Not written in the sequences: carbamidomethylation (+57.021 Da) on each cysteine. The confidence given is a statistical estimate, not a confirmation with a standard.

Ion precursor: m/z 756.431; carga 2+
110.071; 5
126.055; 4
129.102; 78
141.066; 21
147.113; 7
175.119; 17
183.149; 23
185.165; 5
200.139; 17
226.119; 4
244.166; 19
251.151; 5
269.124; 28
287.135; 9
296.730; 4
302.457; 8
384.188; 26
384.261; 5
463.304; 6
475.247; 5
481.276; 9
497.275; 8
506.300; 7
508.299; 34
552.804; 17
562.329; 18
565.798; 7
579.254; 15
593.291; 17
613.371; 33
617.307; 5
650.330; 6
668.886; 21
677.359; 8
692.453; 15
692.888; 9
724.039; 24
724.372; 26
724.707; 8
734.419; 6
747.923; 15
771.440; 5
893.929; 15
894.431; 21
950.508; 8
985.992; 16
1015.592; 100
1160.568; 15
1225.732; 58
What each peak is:
y1 +K	147.113
y5	562.329
y6 +D	677.359
y9 +PLK	1015.592
y9^2	508.299
y11 +PI	1225.732
y11^2	613.371
b3 +GTQ	287.135
b4 +P	384.188
b5 +I	497.275
y1-18	129.102
y12-17^2	668.886
b2-18	141.066
b3-18	269.124
prec-17^2	747.923
QP internal	226.119
Match: GTQPIPLKDGTTRK (0.90)
Modifications: none
Species: Nasonia vitripennis
Observed mass: 1510.847 Da

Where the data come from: Taxonomy: Nasonia vitripennis. Digest: trypsin. Which instrument? Q Exactive HF.